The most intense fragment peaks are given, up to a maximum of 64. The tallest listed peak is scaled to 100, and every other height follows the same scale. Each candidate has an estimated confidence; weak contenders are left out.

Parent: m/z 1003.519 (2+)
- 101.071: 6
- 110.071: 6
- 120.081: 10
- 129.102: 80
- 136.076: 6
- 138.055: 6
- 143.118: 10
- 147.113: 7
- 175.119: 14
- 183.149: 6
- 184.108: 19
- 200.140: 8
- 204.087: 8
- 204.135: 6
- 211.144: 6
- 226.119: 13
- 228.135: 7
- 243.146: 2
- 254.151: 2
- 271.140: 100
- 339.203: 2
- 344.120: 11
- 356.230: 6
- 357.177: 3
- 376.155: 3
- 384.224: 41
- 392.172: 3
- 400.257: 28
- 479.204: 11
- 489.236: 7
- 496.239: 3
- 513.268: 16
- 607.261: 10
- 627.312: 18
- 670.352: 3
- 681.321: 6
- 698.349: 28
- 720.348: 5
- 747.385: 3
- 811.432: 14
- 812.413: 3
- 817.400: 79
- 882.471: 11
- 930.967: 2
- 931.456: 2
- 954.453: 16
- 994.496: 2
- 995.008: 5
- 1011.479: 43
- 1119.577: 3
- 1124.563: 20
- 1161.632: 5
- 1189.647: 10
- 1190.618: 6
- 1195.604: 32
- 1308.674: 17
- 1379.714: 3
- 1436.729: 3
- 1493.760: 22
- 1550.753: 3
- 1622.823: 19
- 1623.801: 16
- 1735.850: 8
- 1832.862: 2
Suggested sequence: (+57.02)-VNIEGGAIALGHPLGASGC(+57.02)R
ID confidence: leaning, 75%
Runners-up: none
Precursor neutral mass: 2005.023 Da
Labelled peaks: H immonium 110.07 | a1 129.10 | y1 175.12 | int(PL-CO) 183.15 | int(NI-CO) 200.14 | int(PL) 211.14 | int(NI) 228.14 | a2 243.15 | b2 271.14 | int(PLGA) 339.20 | a3 356.23 | int(NIE) 357.18 | b3 384.22 | y3 392.17 | y4 479.20 | b4-NH3 496.24 | b4 513.27 | y6 607.26 | b6 627.31 | a7 670.35 | b7-NH3 681.32 | b7 698.35 | y7 720.35 | y16^2+ 747.39 | b8 811.43 | y8 817.40 | b9 882.47 | y9 954.45 | precursor-NH3^2+ 995.01 | y10 1011.48 | y11 1124.56 | a12 1161.63 | b12 1189.65 | y12 1195.60 | y13 1308.67 | y14 1379.71 | y15 1436.73 | y16 1493.76 | y17 1622.82

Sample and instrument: Species: Homo sapiens. Sample conditions: material: skin stratum corneum (tape strip); clinical group: actinic keratosis lesion. Enzymatic digestion was performed using trypsin. How were the spectra acquired? On Q Exactive, using HCD.